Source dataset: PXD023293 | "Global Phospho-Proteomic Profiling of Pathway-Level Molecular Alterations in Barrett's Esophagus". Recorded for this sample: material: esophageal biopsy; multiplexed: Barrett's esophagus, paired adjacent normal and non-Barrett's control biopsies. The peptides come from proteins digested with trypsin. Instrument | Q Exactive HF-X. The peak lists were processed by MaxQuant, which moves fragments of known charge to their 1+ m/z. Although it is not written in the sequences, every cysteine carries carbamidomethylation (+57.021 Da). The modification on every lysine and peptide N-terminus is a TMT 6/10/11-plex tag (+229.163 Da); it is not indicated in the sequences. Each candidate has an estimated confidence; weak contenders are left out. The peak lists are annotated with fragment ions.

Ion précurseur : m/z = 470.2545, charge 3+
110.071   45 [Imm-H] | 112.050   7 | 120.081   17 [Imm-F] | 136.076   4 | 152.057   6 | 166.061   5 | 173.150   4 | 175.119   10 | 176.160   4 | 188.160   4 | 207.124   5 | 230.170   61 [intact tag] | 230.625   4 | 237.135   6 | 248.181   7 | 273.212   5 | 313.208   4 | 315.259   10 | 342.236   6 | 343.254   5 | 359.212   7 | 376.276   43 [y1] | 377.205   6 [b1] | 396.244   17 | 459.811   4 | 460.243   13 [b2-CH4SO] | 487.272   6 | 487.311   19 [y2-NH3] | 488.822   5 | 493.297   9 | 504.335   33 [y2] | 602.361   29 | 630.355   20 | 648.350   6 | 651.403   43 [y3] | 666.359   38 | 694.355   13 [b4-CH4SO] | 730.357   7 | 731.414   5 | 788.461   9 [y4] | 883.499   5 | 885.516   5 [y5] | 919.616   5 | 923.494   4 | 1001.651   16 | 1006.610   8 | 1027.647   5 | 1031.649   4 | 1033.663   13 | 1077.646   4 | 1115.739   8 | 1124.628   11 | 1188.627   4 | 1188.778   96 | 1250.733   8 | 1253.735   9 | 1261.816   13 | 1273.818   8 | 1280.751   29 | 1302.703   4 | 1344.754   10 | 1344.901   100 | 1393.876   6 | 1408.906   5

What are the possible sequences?
M(ox)M(ox)PHFQK
Confidence in the match: confident

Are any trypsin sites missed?
Zero missed sites.

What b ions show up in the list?
b1.

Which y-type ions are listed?
y1, y2, y3, y4 and y5.

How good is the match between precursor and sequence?
Since the calculated m/z is 470.2542, the error works out to +0.6 ppm.